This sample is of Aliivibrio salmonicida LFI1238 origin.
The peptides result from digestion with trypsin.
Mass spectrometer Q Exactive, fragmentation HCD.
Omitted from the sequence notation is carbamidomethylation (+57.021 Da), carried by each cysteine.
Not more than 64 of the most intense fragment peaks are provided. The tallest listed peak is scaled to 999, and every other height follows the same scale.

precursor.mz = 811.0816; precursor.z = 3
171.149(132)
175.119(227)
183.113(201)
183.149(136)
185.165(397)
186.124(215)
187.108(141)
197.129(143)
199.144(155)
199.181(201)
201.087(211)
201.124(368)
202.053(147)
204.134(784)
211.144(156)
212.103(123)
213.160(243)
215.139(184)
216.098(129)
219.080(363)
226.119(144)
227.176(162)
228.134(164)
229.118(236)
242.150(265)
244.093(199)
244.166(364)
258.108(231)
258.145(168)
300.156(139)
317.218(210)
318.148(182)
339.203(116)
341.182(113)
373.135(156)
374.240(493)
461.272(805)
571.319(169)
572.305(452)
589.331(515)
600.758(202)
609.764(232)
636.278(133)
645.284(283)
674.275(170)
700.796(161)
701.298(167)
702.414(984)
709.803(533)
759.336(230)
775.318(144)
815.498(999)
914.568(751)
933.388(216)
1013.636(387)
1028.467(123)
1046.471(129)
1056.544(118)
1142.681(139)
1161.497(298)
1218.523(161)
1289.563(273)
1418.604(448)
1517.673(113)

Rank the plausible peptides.
AGCTFHTGTLN[+0.9840]GAEVVLLQSGIGK, firm

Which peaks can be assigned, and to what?
y_8 815.498, y_7 702.414, y_5 461.272, y_2 204.134, y_9 914.568, b_14++ 709.803, y_6 589.331, y_4 374.240, y_6-NH3 572.305, b_14 1418.604, internal-VL-CO 185.165, y_10 1013.636, internal-LN[+0.9840]-CO 201.124, b_11 1161.497, b_13++ 645.284, b_13 1289.563, internal-LQ 242.150, internal-VL 213.160, internal-LN[+0.9840] 229.118, b_12++ 609.764, internal-GAE 258.108, b_15++ 759.336, b_9 933.388, y_2-H2O 186.124, internal-AE 201.087, y_3 317.218, b_12-H2O++ 600.758, internal-LL-CO 199.181, internal-N[+0.9840]GA 244.093, internal-TL 215.139, b_6 674.275, y_6-H2O 571.319, internal-SGI 258.145, b_14-NH3++ 701.298, internal-GIG 228.134, internal-LL 227.176, b_14-H2O++ 700.796, b_12 1218.523, internal-N[+0.9840]GAE 373.135, internal-VV 199.144, b_7 775.318, internal-TL-H2O 197.129, y_2-NH3 187.108, internal-AEV 300.156, y_11 1142.681, b_13-H2O++ 636.278, internal-VV-CO 171.149, b_10 1046.471, internal-QS 216.098, b_10-H2O 1028.467, b_15 1517.673